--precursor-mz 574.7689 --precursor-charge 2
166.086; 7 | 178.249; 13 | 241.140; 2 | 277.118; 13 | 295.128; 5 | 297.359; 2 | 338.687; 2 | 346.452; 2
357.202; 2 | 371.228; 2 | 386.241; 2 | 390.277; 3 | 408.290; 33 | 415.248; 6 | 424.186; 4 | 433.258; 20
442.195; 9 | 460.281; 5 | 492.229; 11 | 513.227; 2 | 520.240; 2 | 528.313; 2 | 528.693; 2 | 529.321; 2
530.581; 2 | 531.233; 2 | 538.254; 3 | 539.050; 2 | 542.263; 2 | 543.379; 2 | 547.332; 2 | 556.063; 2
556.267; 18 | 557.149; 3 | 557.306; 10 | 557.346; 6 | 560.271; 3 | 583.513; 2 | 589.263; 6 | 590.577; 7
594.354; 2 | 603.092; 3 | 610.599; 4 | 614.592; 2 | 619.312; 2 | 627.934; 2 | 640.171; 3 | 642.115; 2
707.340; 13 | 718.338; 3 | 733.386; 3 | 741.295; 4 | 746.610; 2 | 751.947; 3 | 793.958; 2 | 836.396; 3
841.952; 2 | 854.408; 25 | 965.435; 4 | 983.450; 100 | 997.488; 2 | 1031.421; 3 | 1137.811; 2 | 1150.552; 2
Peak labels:
- y1 +F, 166.086
- y2 +E, 295.128
- y3 +F, 442.195
- y4 +F, 589.263
- b5, 560.271
- b6 +F, 707.340
- b7 +F, 854.408
- b8 +E, 983.450
- y2-H2O, 277.118
- y3-H2O, 424.186
- b5-H2O, 542.263
- b7-H2O, 836.396
- b8-H2O, 965.435
Call: TPVDFFFEF [99%]
Formula: C59H73N9O15 | Theoretical neutral mass: 1147.5226 Da | Explained intensity: 46% | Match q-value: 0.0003 | Protein: Fascin (FSCN1, Q16658) | Residues the ladder does not order: T1-F5

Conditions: The sample was taken from Homo sapiens. Recorded for this sample: material: CD34-enriched hematopoietic progenitor cells from mobilized blood; clinical group: benign (no hematological malignancy); extract: HLA class I peptides (W6/32 immunoaffinity); method: nano-LC-MS/MS, Orbitrap Fusion Lumos, CID, positive. Peptides analyzed as is, no protease digest. Fragmentation method: CID.